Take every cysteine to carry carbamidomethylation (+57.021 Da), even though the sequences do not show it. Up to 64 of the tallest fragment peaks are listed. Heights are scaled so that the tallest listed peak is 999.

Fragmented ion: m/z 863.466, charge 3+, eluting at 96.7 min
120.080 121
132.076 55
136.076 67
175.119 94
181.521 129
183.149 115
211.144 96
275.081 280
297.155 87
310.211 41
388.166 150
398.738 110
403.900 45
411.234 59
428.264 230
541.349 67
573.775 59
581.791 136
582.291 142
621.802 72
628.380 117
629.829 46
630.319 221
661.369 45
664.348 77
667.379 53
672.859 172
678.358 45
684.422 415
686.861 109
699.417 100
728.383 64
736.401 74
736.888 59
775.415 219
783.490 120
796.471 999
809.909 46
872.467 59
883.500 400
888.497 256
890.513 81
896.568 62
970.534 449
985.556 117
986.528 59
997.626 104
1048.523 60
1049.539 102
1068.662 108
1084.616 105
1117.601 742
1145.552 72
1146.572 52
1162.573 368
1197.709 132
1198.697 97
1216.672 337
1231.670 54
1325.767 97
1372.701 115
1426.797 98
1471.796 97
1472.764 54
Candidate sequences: {"NCLPLLHAENPLVFSSPASLPVGR": "90%"}
Modified residues: only the fixed ones; Molecular formula: C116H186N32O33S; Calculated mass: 2587.3581 Da; Protein: Tyrosine kinase-like (TKL) protein (TGME49_301270, A0A125YK18); Position in protein: 2901-2924; Observed mass: 2587.376 Da
Peaks accounted for:
| m/z | ion |
|---|---|
| 796.47 | y8 |
| 1117.60 | y11 |
| 970.53 | y10 |
| 883.50 | y9 |
| 1162.57 | b10 |
| 1216.67 | y12 |
| 275.08 | b2 |
| 428.26 | y4 |
| 630.32 | b11²⁺ |
| 388.17 | b3 |
| 582.29 | b10²⁺ 13C |
| 581.79 | b10²⁺ |
| 120.08 | F immonium |
| 628.38 | y6 |
| 183.15 | int. LP-CO |
| 1372.70 | b12 |
| 398.74 | y8²⁺ |
| 686.86 | b12²⁺ |
| 699.42 | y7 |
| 1426.80 | y14 |
| 1471.80 | b13 |
| 211.14 | int. LP |
| 175.12 | y1 |
| 736.40 | b13²⁺ |
| 1145.55 | b10-NH3 |
| 621.80 | b11-NH3²⁺ |
| 541.35 | y5 |
| 1048.52 | b9 |
| 411.23 | y4-NH3 |
| 661.37 | int. PLLHAE |
| 310.21 | int. PLV |
Likely also present: NANTQEATLVPWLLR [z=2] - y5 684.42, y6 783.49, y8 997.63, y9 1068.66, y10 1197.71, y11 1325.77

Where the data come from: Material from Toxoplasma gondii ME49 was analysed. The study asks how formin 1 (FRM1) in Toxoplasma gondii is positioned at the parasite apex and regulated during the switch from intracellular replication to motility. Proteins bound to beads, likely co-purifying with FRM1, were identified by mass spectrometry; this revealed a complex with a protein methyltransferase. Sample conditions: strain: ME49; extract: in-gel tryptic digest. Protease: trypsin. These spectra were measured on Orbitrap Eclipse.